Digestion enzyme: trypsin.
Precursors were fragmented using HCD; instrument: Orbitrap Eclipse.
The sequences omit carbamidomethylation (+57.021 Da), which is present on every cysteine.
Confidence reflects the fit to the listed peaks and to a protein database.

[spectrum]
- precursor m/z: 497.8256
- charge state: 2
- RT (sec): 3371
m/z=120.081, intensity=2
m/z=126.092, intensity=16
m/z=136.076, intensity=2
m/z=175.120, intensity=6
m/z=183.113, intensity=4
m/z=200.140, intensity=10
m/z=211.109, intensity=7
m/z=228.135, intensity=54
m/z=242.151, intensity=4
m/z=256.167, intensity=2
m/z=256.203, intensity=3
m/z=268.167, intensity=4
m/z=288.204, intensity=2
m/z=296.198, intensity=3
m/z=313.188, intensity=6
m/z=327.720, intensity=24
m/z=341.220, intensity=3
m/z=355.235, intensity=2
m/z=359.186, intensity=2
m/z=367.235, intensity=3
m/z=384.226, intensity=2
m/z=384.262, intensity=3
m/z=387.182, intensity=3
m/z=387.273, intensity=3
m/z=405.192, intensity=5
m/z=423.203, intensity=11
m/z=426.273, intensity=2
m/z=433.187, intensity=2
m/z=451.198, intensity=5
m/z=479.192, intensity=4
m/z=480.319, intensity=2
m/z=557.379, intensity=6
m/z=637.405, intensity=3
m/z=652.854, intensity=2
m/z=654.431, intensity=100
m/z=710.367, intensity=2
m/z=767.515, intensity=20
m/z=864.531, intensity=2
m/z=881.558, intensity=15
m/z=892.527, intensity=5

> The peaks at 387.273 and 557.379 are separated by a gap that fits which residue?
The spacing comes out at 170.106. That corresponds to lysine (K) with acetylation, residue mass 170.106.

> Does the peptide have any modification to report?
The answer is yes: acetylation on K5.

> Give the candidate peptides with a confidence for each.
INIPK[Acetyl]VIR (almost certain)

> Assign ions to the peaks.
y1: 175.120
y2: 288.204
y3: 387.273
y4: 557.379
y5: 654.431
y5^2+: 327.720
y6: 767.515
y6^2+: 384.262
y7: 881.558
b2: 228.135
b3: 341.220
y5-NH3: 637.405
y7-NH3: 864.531
b2-NH3: 211.109
a2: 200.140
internal PK[Acetyl]: 268.167
internal PK[Acetyl]V: 367.235
internal IPK[Acetyl]V: 480.319
K(ac)-NH3 immonium: 126.092

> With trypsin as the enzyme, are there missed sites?
No missed sites.

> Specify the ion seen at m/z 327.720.
The ion y5^2+ gives the peak at m/z 327.720; it corresponds to the last 5 residues (PKVIR), charge 2+.